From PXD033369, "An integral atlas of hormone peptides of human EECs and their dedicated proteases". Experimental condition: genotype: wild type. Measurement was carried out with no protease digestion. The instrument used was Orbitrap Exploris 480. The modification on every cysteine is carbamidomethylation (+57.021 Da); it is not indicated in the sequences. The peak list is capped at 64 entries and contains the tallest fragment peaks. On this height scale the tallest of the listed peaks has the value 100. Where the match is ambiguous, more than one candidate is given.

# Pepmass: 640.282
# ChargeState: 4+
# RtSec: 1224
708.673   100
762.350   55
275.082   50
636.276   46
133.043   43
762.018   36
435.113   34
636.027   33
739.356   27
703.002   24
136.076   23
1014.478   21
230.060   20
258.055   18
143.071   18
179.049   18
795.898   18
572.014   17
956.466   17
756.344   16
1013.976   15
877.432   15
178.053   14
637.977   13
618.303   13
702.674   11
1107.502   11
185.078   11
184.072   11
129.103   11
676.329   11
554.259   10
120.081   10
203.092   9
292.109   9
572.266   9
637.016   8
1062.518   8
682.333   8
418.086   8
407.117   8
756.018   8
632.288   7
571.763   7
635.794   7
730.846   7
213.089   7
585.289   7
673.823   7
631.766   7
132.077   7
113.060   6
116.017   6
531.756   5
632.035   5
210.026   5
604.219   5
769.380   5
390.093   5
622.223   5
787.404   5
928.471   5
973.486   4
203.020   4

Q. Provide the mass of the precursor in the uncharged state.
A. 2557.099 Da, i.e. (m/z − 1.00728) × 4.

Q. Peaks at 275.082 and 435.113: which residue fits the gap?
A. For a gap of 160.031, the match is cysteine (C) with carbamidomethylation, with residue mass 160.031.

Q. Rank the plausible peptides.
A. CNCPDGTYLNQKGECVRKAQC
Match confidence: 0.99
Not ruled out: none close

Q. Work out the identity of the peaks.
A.
* 708.673 = y18(3+)
* 762.350 = y19(3+) isotope
* 275.082 = b2
* 636.276 = parent-17(4+) isotope
* 133.043 = a1
* 762.018 = y19(3+)
* 435.113 = b3
* 636.027 = parent-17(4+)
* 739.356 = y12(2+)
* 136.076 = Imm-Y
* 1014.478 = y17(2+) isotope
* 258.055 = b2-17
* 179.049 = y1
* 795.898 = y13(2+)
* 572.014 = y19(4+) isotope
* 956.466 = y16(2+)
* 1013.976 = y17(2+)
* 877.432 = y14(2+)
* 637.977 = y16(3+)
* 618.303 = y10(2+)
* 1107.502 = y9
* 676.329 = y17(3+)
* 554.259 = y9(2+)
* 572.266 = y19(4+) 2nd isotope
* 1062.518 = y18(2+)
* 682.333 = y11(2+)
* 418.086 = b3-17
* 407.117 = a3
* 571.763 = y19(4+)
* 730.846 = y12-17(2+)
* 213.089 = internal PD
* 585.289 = y14(3+)
* 673.823 = y11-17(2+)
* 531.756 = y18(4+)